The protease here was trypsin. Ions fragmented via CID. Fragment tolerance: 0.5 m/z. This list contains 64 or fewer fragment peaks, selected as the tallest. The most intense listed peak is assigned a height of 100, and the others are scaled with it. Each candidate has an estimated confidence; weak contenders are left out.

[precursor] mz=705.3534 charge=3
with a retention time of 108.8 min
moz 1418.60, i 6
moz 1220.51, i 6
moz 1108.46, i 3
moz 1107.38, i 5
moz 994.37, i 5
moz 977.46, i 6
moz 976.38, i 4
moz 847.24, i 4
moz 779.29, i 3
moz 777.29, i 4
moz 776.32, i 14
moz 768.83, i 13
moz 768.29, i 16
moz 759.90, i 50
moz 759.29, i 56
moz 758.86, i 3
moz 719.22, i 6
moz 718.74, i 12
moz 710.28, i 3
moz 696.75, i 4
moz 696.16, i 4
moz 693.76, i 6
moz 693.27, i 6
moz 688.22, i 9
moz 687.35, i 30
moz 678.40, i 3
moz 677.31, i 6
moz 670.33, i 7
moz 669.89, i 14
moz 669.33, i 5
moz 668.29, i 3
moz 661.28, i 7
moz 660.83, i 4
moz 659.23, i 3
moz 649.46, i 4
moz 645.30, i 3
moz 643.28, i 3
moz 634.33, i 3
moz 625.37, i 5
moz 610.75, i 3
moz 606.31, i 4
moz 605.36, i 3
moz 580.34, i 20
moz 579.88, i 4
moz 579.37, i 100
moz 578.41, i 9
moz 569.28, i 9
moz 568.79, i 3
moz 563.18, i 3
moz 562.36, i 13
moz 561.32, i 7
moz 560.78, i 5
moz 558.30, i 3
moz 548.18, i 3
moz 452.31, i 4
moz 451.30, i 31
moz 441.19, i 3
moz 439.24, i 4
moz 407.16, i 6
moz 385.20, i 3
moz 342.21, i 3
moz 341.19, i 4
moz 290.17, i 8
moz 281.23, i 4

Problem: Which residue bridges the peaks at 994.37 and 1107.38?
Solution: The gap amounts to 113.01; the matching residue is leucine or isoleucine (L/I) at residue mass 113.08.

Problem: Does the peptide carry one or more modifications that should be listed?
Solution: Yes, oxidation on M9 and a TMTpro tag on K16.

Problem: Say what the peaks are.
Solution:
mz,ion
451.30,y1
452.31,y1 isotope
548.18,b5
562.36,y2-NH3
563.18,y2-NH3 isotope
579.37,y2
610.75,b11++
634.33,y8++
668.29,b12++
669.89,y9++
677.31,b6
718.74,b13++
759.29,b14-H2O++
768.29,b14++
776.32,b7
777.29,b7 isotope
847.24,b8
976.38,b9-H2O
994.37,b9
1107.38,b10
1108.46,b10 isotope
1220.51,b11
1418.60,b13-H2O

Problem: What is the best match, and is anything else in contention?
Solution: TDSDEEVAM[Oxidation]LLDTVQK[TMTpro]
Confidence: confident

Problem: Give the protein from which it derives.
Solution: Condensin-2 complex subunit G2 (NCAPG2, Q86XI2), residues 941 to 956.

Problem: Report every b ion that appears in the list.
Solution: b5, b6, b7, b8, b9, b10, b11, b12, b13 and b14.

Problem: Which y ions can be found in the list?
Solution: y1, y2, y8 and y9.

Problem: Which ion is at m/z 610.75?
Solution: m/z 610.75, ion b11++, the first 11 residues (TDSDEEVAMLL), charge 2+.